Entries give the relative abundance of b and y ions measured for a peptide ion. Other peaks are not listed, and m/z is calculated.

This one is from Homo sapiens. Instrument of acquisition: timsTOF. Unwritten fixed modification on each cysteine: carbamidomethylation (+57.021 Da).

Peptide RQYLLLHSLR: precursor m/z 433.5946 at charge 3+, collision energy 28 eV
375.235  1.000 <y3>
448.230  0.625 <b3>
512.294  0.562 <y4>
561.314  0.562 <b4>
625.378  0.493 <y5>
787.482  0.459 <b6>
674.398  0.452 <b5>
256.651  0.360 <y4++>
285.167  0.349 <b2>
369.735  0.250 <y6++>
738.462  0.239 <y6>
288.203  0.055 <y2>
851.546  0.033 <y7>

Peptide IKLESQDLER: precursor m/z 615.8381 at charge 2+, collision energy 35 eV
747.363  1.000 <y6>
660.331  0.814 <y5>
484.313  0.768 <b4>
355.270  0.756 <b3>
876.406  0.721 <y7>
1117.585  0.651 <y9>
989.490  0.535 <y8>
417.246  0.488 <y3>

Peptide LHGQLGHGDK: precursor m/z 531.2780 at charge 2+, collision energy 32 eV
513.242  1.000 <y5>
626.326  0.954 <y6>
456.220  0.917 <y4>
251.150  0.759 <b2>
308.172  0.750 <b3>
811.406  0.685 <y8>
743.395  0.676 <b7>
319.161  0.565 <y3>
948.465  0.537 <y9>
606.336  0.519 <b6>

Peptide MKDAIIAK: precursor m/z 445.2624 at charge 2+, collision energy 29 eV
630.382  1.000 <y6>
331.234  0.855 <y3>
375.170  0.530 <b3>
444.318  0.506 <y4>
758.477  0.464 <y7>
515.355  0.440 <y5>
743.412  0.428 <b7>
672.375  0.422 <b6>
218.150  0.253 <y2>
446.207  0.223 <b4>
559.291  0.169 <b5>
260.143  0.054 <b2>

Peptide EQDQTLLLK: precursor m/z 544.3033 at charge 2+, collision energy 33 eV
587.413  1.000 <y5>
373.281  0.943 <y3>
830.498  0.935 <y7>
260.197  0.724 <y2>
602.242  0.667 <b5>
486.365  0.593 <y4>
715.471  0.488 <y6>
958.557  0.471 <y8>

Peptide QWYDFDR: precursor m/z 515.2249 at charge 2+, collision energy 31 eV
437.214  1.000 <y3>
552.241  0.657 <y4>
715.305  0.579 <y5>
478.208  0.427 <b3>
901.384  0.387 <y6>
290.146  0.323 <y2>

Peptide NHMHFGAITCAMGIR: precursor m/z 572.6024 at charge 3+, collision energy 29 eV
808.380  1.000 <y7>
398.171  0.930 <b7++>
707.333  0.853 <y6>
795.336  0.797 <b7>
362.653  0.741 <b6++>
547.302  0.644 <y5>
620.771  0.566 <b11++>
520.208  0.539 <b4>
454.713  0.514 <b8++>
354.170  0.510 <y6++>
476.265  0.503 <y4>
404.694  0.413 <y7++>
585.253  0.353 <b10++>
288.203  0.304 <y2>
667.277  0.304 <b5>
505.237  0.297 <b9++>
252.109  0.290 <b2>
496.754  0.273 <y9++>
345.224  0.259 <y3>
724.298  0.252 <b6>
921.464  0.238 <y8>
1009.467  0.238 <b9>
992.502  0.213 <y9>
908.420  0.196 <b8>
1196.591  0.196 <y11>
334.142  0.189 <b5++>
383.150  0.189 <b3>
732.849  0.147 <y13++>
1049.523  0.077 <y10>

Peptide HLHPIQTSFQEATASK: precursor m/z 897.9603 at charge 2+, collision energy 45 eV
477.267  1.000 <y5>
968.468  0.966 <y9>
388.209  0.891 <b3>
598.346  0.789 <b5>
251.150  0.558 <b2>
881.436  0.551 <y8>
914.484  0.490 <b8>
827.452  0.449 <b7>
234.145  0.428 <y2>
1490.739  0.395 <b13>
726.405  0.340 <b6>
1061.553  0.340 <b9>
734.368  0.333 <y7>
1069.516  0.299 <y10>
1407.711  0.299 <y13>
1197.575  0.245 <y11>

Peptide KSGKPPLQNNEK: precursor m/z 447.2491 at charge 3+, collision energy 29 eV
504.241  1.000 <y4>
842.437  0.771 <y7>
401.251  0.710 <b4>
470.248  0.626 <y8++>
632.300  0.550 <y5>
939.489  0.458 <y8>
498.303  0.389 <b5>
745.384  0.160 <y6>

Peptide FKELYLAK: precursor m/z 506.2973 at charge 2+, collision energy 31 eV
736.424  1.000 <y6>
494.297  0.854 <y4>
681.361  0.610 <b5>
331.234  0.471 <y3>
864.519  0.406 <y7>
865.482  0.333 <b7>
607.381  0.171 <y5>

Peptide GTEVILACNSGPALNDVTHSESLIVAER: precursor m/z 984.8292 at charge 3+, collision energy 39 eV
998.011  1.000 <y19++>
1135.047  0.906 <y21++>
844.423  0.829 <b8>
502.275  0.820 <y9++>
570.804  0.778 <y10++>
925.984  0.727 <y17++>
684.393  0.692 <b7>
1227.108  0.684 <y23++>
1283.650  0.641 <y24++>
613.356  0.573 <b6>
841.939  0.556 <y15++>
387.187  0.539 <b4>
500.271  0.530 <b5>
1003.542  0.513 <y9>
958.466  0.504 <b9>
1055.032  0.479 <y20++>

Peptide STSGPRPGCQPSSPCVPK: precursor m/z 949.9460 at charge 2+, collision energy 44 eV
871.434  1.000 <y8>
244.166  0.843 <y2>
600.317  0.584 <y5>
1028.458  0.584 <b10>
1556.658  0.483 <b15>
1655.726  0.483 <b16>